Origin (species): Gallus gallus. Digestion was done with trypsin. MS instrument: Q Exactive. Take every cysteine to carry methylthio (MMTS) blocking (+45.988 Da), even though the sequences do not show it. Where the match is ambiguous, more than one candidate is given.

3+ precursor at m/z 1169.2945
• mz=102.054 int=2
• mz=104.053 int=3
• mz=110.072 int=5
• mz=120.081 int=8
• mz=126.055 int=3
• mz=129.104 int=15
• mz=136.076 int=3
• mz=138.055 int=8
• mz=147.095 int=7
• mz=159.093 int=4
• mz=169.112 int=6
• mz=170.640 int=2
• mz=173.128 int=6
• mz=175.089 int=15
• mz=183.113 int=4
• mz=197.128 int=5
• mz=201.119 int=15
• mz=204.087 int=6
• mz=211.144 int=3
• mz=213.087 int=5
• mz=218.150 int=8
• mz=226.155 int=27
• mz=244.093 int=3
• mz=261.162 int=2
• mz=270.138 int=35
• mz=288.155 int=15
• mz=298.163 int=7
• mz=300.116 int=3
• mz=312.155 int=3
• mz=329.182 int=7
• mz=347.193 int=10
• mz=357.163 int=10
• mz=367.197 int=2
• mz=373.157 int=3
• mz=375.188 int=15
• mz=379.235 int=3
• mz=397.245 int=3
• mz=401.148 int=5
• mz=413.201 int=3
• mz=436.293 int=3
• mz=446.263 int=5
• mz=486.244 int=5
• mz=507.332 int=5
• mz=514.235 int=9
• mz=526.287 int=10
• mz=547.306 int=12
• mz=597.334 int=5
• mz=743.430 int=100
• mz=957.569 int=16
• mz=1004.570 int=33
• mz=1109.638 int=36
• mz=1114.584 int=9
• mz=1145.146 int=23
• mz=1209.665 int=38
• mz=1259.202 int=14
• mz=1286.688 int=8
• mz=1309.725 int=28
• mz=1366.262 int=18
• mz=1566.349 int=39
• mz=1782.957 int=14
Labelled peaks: y2 +AK at 218.150, y3 +E at 347.193, y4 +V at 446.263, y5 +T at 547.306, y7 +PV at 743.430, y9 +TI at 957.569, y17 at 1782.957, y19++ +PK at 1004.570, y21++ +PL at 1109.638, y22++ +A at 1145.146, y23++ +E at 1209.665, y24++ +V at 1259.202, y25++ +T at 1309.725, y26++ +L at 1366.262, y30++ at 1566.349, b3 +SSL at 288.155, b4 +S at 375.188, y1-H2O at 129.104, y3-H2O at 329.182, internal PV at 197.128, internal PL at 211.144, internal PD at 213.087, internal PK at 226.155, internal APLP at 379.235, internal PVTV at 397.245, internal PDGM at 401.148, internal LSPD at 413.201, internal PLPK at 436.293, internal PKPAI at 507.332, internal PDGML at 514.235, internal PVTVE at 526.287, imm. E at 102.054, imm. M at 104.053
Candidate: SSLSPDGMLTVEAPLPKPAIQSSEITIPVTVEAK - 90%
Calculated mass: 3504.8637 Da | Bonds covered: 16 of 33 | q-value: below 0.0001 | Organism: Gallus gallus | Observed mass: 3504.862 Da | Order not fixed by the main ion series: S1-L3, P5-M8, P14-L15, P16-K17, P18-I25, T26-I27, P28-V29, A33-K34